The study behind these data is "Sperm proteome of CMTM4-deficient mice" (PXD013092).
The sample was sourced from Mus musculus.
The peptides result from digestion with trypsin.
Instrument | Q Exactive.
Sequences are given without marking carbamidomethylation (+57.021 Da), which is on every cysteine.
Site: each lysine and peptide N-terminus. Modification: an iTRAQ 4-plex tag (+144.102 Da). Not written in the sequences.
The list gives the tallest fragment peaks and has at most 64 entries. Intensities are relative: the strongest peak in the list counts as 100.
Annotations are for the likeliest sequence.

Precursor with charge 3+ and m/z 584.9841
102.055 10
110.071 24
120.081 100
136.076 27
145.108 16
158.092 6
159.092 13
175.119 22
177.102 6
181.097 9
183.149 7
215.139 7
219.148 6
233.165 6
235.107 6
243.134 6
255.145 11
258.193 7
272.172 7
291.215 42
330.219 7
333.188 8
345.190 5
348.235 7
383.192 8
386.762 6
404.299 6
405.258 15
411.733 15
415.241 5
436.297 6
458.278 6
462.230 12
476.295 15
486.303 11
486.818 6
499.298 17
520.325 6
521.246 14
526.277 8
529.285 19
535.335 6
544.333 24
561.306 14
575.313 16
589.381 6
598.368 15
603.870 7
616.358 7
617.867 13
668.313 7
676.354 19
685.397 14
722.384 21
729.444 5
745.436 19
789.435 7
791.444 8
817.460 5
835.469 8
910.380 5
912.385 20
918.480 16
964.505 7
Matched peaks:
mz,ion
175.119,y1 +R
333.188,y3 +GT
462.230,y4 +E
575.313,y5 +L
722.384,y6 +F
835.469,y7 +I
964.505,y8 +E
529.285,b3 +QQQ
676.354,b4 +F
789.435,b5 +L
918.480,b6 +E
158.092,y1-NH3
817.460,y7-H2O
102.055,imm(E)
120.081,imm(F)
145.108,tag ion
Shortlist:
#1 QQQFLEIFLEGTR (very strong)
Calculated monoisotopic mass: 1751.9328 Da | Error: -1.3 ppm | Matched intensity: 36% | Bond coverage: 9 of 12 | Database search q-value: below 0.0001 | From protein: Glycerol-3-phosphate acyltransferase 1, mitochondrial (Gpam, Q61586) | Organism: Mus musculus | Order taken from the database: Q1-Q3, G11-T12